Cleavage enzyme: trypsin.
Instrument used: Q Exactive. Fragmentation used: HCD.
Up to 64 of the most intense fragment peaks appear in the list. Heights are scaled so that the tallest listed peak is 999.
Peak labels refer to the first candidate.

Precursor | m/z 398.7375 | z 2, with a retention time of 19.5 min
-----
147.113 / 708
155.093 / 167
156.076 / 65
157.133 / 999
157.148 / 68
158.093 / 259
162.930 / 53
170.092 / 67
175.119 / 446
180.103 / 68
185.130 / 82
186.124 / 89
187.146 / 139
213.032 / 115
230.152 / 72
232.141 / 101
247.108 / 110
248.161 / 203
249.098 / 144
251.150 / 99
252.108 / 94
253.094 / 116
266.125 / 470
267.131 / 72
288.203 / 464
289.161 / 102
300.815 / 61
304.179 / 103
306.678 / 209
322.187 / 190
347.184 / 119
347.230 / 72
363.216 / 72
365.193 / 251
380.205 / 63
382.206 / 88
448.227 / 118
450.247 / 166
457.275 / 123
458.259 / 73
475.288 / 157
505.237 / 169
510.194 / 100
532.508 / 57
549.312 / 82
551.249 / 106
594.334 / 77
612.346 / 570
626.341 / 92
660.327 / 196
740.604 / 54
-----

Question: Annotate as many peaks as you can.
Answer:
147.113  y(1) +K
248.161  y(2) +T
347.230  y(3) +V
475.288  y(4) +Q
612.346  y(5) +H
306.678  y(5)^2
363.216  y(6)^2 +I
185.130  b(2) +AI
322.187  b(3) +H
450.247  b(4) +Q
549.312  b(5) +V
230.152  y(2)-18
457.275  y(4)-18
458.259  y(4)-17
594.334  y(5)-18
304.179  b(3)-18
157.133  a(2)
251.150  IH internal
266.125  HQ internal
365.193  HQV internal

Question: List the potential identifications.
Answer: AIHQVTK [0.99]

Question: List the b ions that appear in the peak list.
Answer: b2, b3, b4 and b5.

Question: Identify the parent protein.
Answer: Aspartate aminotransferase, mitochondrial (Got2, P00507), residues 424 to 430 (other genes whose proteins hold it: 1).

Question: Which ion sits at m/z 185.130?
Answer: The peak at m/z 185.130 is assigned to b(2), which represents the first 2 residues (AI), charge 1+.

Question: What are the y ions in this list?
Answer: y1, y2, y3, y4, y5 and y6.